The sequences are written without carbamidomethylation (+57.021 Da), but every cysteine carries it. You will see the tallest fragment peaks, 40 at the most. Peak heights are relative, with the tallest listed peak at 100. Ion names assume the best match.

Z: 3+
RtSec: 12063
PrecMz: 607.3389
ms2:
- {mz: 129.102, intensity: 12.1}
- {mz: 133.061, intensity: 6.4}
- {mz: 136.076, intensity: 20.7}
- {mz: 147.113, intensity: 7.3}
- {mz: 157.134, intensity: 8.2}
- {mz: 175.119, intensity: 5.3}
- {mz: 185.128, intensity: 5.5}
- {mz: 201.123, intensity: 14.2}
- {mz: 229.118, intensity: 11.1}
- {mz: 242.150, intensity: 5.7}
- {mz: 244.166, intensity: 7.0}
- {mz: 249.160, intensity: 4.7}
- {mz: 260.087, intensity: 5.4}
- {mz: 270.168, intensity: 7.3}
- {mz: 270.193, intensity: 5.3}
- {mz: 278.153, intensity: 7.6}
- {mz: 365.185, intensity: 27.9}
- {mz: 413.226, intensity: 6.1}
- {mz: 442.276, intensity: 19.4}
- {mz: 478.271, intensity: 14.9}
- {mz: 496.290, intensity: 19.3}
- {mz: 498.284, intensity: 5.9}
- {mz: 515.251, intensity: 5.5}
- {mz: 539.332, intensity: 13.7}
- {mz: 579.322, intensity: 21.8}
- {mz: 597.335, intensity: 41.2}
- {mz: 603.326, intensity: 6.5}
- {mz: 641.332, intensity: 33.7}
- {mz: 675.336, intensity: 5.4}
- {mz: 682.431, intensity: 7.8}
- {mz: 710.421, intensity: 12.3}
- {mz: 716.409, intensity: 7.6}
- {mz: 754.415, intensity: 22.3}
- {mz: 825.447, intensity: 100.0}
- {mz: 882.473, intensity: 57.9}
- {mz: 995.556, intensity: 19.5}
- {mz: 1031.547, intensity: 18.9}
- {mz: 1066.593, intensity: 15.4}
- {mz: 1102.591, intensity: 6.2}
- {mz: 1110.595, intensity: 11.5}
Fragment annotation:
147.11 y1+
278.15 y2+
365.19 y3+
478.27 y4+
641.33 y5+
754.42 y6+
882.47 y8+
1110.60 y10+
270.19 b2+
496.29 b4+
597.34 b5+
710.42 b6+
825.45 b7+
413.23 b7++
995.56 b9+
498.28 b9++
1066.59 b10+
129.10 y1-H2O+
603.33 y11-H2O++
175.12 b3-H2O++
579.32 b5-H2O+
157.13 int. AL-CO
185.13 int. AL
201.12 int. LS
229.12 int. ID
242.15 int. LGA
136.08 imm Y
Candidates, best first:
1) RLPETIDLGALYLSMK, 99%
Mods: none | Elemental formula: C82H138N20O24S | Monoisotopic mass: 1818.9914 Da | Intensity explained: 82% | Cleavages seen: 13 of 15 | From protein: Pleckstrin (PLEK, P08567) | Protein positions: 119-134 | Order taken from the database: R1-L2, P3-E4

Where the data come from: The specimen is from Homo sapiens. The sample: material: peripheral blood mononuclear cell nuclear extract; treatment: none (nuclear proteome); extract: nuclear extract, FASP digest; method: label-free, SAX fractionation; fraction: SAX pH 3. Note that fragmentation was by HCD.